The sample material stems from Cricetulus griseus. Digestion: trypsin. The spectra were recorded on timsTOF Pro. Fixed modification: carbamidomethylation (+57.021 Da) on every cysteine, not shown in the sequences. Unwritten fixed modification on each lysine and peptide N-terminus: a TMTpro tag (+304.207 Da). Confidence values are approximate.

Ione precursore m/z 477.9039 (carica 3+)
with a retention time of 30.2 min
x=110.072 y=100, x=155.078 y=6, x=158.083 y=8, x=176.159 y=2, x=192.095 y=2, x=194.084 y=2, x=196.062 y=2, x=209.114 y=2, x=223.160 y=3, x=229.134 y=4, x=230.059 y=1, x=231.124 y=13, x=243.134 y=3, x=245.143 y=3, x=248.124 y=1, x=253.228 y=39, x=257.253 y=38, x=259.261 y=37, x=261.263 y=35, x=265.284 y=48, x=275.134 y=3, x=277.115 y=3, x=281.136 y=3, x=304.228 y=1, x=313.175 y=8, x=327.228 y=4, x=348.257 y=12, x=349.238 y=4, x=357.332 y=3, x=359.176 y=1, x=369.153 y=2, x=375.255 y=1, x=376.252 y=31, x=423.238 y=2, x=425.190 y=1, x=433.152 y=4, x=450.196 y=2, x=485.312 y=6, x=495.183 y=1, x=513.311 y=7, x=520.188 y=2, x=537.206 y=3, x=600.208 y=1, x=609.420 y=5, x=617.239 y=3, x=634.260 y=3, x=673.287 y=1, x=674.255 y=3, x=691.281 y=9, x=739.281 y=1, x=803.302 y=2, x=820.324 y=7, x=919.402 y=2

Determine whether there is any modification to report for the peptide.
No, none.

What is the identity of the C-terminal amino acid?
That is arginine (R).

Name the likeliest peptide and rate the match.
AHVEGPSCDR
Estimated confidence: 0.99

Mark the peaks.
110.072: immonium H; 348.257: a1; 376.252: b1; 433.152: y3-NH3; 485.312: a2; 513.311: b2; 520.188: y4-NH3; 537.206: y4; 617.239: y5-NH3; 634.260: y5; 674.255: y6-NH3; 691.281: y6; 803.302: y7-NH3; 820.324: y7; 919.402: y8

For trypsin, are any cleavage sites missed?
Zero.

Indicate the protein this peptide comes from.
Laminin subunit alpha-5 (Lama5, G3HGW6), residues 753 to 762; the same sequence is also encoded elsewhere (other genes: 1).

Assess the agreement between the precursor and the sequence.
Expected m/z 477.9038; deviation +0.1 ppm.

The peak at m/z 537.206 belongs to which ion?
That's y4 at m/z 537.206, in other words the last 4 residues (SCDR), charge 1+.